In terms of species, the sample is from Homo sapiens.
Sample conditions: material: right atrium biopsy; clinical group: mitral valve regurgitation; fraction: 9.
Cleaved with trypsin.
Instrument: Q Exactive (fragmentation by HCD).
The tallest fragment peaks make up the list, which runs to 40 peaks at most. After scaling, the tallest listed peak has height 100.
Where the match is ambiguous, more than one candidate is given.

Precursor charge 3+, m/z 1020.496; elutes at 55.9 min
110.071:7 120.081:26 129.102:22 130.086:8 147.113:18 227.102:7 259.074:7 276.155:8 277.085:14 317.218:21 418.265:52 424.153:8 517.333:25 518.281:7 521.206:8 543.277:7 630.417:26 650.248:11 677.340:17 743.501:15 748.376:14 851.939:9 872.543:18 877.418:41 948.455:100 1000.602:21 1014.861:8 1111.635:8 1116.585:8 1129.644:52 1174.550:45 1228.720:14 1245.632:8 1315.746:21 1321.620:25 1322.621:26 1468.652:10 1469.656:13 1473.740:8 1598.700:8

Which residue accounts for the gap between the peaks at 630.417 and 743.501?
The residue mass of leucine or isoleucine (L/I) is 113.084, which matches the gap of 113.084.

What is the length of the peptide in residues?
It contains 27 residues.

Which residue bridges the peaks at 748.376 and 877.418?
They sit 129.042 apart, and that matches glutamate (E) (residue mass 129.043).

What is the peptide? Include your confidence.
[Gln->pyro-Glu]-QFAPIHAEAPEFM[Oxidation]EM[Oxidation]SVEQEILVTGIK (99%)

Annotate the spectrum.
948.46 -> b9+, 1129.64 -> y10+, 418.27 -> y4+, 1174.55 -> b11+, 877.42 -> b8+, 120.08 -> immonium F, 630.42 -> y6+, 1322.62 -> b12+ isotope, 1321.62 -> b12+, 517.33 -> y5+, 129.10 -> y1-H2O+, 1315.75 -> y12+, 1000.60 -> y9+, 317.22 -> y3+, 147.11 -> y1+, 872.54 -> y8+, 677.34 -> b6+, 743.50 -> y7+, 277.09 -> M[Oxidation]E internal, 748.38 -> b7+, 1228.72 -> y11+, 1469.66 -> b13+ isotope, 650.25 -> PEFM[Oxidation]E internal, 1468.65 -> b13+, 130.09 -> y1-NH3+, 521.21 -> PEFM[Oxidation] internal, 1111.64 -> y10-H2O+, 424.15 -> EFM[Oxidation] internal, 259.07 -> M[Oxidation]E-H2O internal, 110.07 -> immonium H, 227.10 -> PE internal

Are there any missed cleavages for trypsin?
None present.

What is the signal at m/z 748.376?
m/z 748.376 is b7+: the first 7 residues (QFAPIHA), charge 1+.

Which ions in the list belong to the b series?
b6, b7, b8, b9, b11, b12 and b13.